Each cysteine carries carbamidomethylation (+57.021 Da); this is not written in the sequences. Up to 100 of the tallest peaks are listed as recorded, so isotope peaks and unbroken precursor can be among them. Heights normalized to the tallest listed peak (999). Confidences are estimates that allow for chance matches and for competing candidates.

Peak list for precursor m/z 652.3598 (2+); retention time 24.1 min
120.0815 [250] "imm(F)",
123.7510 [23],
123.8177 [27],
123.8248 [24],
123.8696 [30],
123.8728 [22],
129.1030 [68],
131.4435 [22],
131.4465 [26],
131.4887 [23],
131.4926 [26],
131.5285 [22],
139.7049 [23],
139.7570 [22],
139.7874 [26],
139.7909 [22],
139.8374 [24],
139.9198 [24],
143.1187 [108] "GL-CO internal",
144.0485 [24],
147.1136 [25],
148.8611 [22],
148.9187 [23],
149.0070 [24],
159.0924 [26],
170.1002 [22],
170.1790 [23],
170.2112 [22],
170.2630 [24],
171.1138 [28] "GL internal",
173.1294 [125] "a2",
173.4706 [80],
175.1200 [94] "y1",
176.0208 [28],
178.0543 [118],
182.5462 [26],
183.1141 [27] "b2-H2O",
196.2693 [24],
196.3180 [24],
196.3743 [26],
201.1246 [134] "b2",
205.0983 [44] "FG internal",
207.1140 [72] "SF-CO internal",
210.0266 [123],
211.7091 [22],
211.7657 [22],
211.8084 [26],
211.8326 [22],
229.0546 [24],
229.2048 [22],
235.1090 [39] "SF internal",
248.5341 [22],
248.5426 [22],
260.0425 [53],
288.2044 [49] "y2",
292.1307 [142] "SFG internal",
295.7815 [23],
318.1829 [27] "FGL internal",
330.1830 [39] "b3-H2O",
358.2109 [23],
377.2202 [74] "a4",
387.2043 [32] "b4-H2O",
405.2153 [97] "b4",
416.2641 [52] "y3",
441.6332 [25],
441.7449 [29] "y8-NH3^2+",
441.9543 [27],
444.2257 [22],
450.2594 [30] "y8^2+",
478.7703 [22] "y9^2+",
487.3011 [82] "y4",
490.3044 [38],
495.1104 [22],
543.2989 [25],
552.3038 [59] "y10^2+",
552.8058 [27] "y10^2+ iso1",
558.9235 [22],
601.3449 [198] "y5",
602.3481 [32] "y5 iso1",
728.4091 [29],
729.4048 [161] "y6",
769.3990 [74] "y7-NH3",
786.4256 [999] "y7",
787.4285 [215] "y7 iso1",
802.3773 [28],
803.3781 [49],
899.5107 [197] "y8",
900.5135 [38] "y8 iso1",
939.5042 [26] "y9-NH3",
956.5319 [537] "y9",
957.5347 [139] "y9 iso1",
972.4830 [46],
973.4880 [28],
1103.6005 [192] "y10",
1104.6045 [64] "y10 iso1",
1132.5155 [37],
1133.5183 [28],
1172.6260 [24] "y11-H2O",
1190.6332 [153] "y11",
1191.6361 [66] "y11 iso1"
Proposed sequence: ISFGLGQNAQIR, 99%
Molecular formula: C57H94N18O17 | Mass error: +0.5 ppm | Bonds covered: 11 of 11 | Protein: UDP-N-acetylmuramoyl-tripeptide--D-alanyl-D-alanine ligase (murF, A0A6G7GUS6) | Species: Kuenenia stuttgartiensis | Order taken from the database: none

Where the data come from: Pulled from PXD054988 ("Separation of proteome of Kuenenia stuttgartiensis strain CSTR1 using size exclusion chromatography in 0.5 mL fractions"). organism=Candidatus Kuenenia stuttgartensis. Cell extract of the anammox bacterium Kuenenia stuttgartiensis strain CSTR1 was separated by size exclusion chromatography into 0.5 mL fractions. Each fraction and the crude extract were analysed by shotgun proteomics to map protein elution profiles. French press lysis, SEC (Superdex 200, 100 mM ammonium bicarbonate), GAPDH internal standard, DTT/IAA, trypsin digestion, C18 desalting, nano-LC-MS/MS on Orbitrap Fusion, 60 min gradient. The sample: run type: fraction series; strain: CSTR1; material: cell extract; extract: size exclusion fraction F18 (0.5 mL); fraction: F18. The sample was digested using trypsin. Mass spectrometer: Orbitrap Fusion. Fragmentation method: HCD.